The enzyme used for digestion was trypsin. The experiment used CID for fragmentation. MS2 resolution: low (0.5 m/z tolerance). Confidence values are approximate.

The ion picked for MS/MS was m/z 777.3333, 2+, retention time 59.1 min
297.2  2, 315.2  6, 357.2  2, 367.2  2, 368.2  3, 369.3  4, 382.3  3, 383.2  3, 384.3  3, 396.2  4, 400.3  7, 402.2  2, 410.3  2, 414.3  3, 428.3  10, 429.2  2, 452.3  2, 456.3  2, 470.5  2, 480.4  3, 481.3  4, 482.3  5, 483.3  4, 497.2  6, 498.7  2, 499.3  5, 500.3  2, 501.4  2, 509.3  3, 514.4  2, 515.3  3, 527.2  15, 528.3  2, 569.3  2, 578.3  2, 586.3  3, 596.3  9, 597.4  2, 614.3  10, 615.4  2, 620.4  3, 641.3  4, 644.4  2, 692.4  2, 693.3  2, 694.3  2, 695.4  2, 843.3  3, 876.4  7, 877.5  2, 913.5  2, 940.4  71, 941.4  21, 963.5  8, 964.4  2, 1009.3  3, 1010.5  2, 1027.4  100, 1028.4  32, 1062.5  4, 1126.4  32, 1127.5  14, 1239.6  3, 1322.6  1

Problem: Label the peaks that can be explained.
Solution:
641.3 y5
843.3 y7 +SD
940.4 y8 +P
1027.4 y9 +S
1126.4 y10 +V
1239.6 y11 +I
620.4 y11 2+
315.2 b4
428.3 b5 +I
527.2 b6 +V
614.3 b7 +S
913.5 b10 +PSD
1322.6 b13 +M(+15.99)M(+15.99)D
1009.3 y9-H2O
297.2 b4-H2O
509.3 b6-H2O
596.3 b7-H2O
694.3 b8-NH3
400.3 a5
499.3 a6
586.3 a7
429.2 b5 isotope
528.3 b6 isotope
597.4 b7-H2O isotope
615.4 b7 isotope
941.4 y8 isotope
1010.5 y9-H2O isotope
1028.4 y9 isotope
1127.5 y10 isotope

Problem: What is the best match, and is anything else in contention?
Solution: AGADIVSPSDM(+15.99)M(+15.99)DGR
How sure: near certain, 99%

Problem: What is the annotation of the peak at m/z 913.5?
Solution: The signal at m/z 913.5 is annotated b10: the first 10 residues (AGADIVSPSD), charge 1+.